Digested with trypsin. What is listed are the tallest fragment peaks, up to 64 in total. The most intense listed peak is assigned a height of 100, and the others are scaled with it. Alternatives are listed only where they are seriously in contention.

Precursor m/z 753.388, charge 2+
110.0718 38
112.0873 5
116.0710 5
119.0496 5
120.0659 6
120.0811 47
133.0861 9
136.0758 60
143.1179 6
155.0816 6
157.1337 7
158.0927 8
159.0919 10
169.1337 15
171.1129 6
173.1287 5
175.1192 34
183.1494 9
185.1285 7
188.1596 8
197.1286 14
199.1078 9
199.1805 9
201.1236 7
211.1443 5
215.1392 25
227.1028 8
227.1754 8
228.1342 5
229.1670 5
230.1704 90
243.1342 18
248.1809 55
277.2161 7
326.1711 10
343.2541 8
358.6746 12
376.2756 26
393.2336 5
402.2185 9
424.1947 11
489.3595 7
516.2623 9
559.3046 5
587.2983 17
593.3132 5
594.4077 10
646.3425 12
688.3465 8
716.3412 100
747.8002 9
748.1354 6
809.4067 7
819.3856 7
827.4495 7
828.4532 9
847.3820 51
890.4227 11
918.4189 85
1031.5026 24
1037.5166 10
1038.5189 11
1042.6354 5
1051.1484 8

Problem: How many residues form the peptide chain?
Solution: 12 residues.

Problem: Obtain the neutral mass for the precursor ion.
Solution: Taking the proton mass 1.00728 off the m/z and then multiplying by 2 gives 1504.761 Da.

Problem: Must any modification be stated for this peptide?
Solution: Yes, it has a TMT 6/10/11-plex tag on the N-terminus.

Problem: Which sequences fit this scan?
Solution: [+229.1629]-GDNAEMAIIELT
Confidence in the match: 99%

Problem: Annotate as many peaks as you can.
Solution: 716.3412 is b5, 230.1704 is cleaved tag, 918.4189 is b7, 847.3820 is b6, 215.1392 is y2-H2O, 1031.5026 is b8, 587.2983 is b4, 890.4227 is a7, 402.2185 is b2, 516.2623 is b3, 688.3465 is a5, 819.3856 is a6, 120.0659 is y1, 559.3046 is a4

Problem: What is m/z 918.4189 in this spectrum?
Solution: The peak at m/z 918.4189 is the ion b7, which here means the first 7 residues (GDNAEMA), charge 1+.

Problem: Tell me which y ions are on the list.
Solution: y1.